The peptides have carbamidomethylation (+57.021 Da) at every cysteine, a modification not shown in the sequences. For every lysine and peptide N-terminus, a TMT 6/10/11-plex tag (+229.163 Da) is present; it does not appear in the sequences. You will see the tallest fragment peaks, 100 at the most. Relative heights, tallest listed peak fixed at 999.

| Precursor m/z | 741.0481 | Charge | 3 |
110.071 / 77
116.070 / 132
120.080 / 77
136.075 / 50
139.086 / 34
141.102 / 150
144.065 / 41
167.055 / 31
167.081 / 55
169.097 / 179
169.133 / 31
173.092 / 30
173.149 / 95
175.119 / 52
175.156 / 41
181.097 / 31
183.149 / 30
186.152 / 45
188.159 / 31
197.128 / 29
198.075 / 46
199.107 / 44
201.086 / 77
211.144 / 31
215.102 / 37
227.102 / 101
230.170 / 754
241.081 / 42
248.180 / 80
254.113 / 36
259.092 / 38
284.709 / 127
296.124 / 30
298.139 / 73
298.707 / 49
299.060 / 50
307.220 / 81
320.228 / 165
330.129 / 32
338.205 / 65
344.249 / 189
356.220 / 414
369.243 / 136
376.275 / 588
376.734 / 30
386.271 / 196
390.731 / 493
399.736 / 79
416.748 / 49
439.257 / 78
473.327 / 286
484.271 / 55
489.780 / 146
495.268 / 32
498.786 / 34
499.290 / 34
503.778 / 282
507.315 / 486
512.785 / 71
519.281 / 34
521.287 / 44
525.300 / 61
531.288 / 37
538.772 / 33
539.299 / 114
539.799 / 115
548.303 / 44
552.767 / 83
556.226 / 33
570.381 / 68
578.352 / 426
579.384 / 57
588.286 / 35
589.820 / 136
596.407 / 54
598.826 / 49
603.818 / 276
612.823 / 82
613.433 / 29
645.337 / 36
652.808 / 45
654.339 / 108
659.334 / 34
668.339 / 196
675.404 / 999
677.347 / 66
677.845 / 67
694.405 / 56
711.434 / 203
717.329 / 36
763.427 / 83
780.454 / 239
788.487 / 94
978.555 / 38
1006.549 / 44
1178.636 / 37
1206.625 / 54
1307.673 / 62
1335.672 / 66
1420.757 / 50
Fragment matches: [(376.275, "y1"), (507.315, "y2"), (578.352, "y3"), (675.404, "y4"), (338.205, "y4++"), (788.487, "y5"), (386.271, "b1"), (596.407, "b3"), (298.707, "b3++"), (711.434, "b4"), (356.220, "b4++"), (552.767, "b7++"), (588.286, "b8++"), (652.808, "b9++"), (717.329, "b10++"), (579.384, "b3-NH3"), (694.405, "b4-NH3"), (780.454, "b5-H3PO4"), (390.731, "b5-H3PO4++"), (439.257, "b6-H3PO4++"), (1006.549, "b7-H3PO4"), (503.778, "b7-H3PO4++"), (539.299, "b8-H3PO4++"), (1206.625, "b9-H3PO4"), (603.818, "b9-H3PO4++"), (1335.672, "b10-H3PO4"), (668.339, "b10-H3PO4++"), (141.102, "int. PA-CO"), (169.097, "int. PA"), (173.092, "int. EA-CO"), (183.149, "int. PL-CO"), (199.107, "int. PE-CO"), (201.086, "int. EA"), (211.144, "int. PL"), (227.102, "int. PE"), (241.081, "int. EE-H2O"), (259.092, "int. EE"), (298.139, "int. PEA"), (330.129, "int. EAE"), (556.226, "int. PEAEE"), (230.170, "intact tag"), (539.799, "b8-H3PO4++ isotope")]
Best hit: RPLDS[Phospho]PEAEELPAMK, probability 99%
Molecular formula: C88[13C]8H160N21[15N]2O32PS; Precursor mass error: -1.9 ppm; Share of listed intensity explained: 66%; Protein: Transcription initiation factor TFIID subunit 3 (TAF3, Q5VWG9); Neutral mass: 2220.122 Da; Stretches of unproven order: P2-L3, S5-E7

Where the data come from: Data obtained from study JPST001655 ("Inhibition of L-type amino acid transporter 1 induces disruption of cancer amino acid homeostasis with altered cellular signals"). This one is from Homo sapiens. Conditions of this sample: material: biliary tract cancer cells; strain: KKU-100; time: 15 min; extract: Fe(III)-IMAC phosphopeptide enrichment. Proteins were subjected to digestion with trypsin. Acquired on Q Exactive.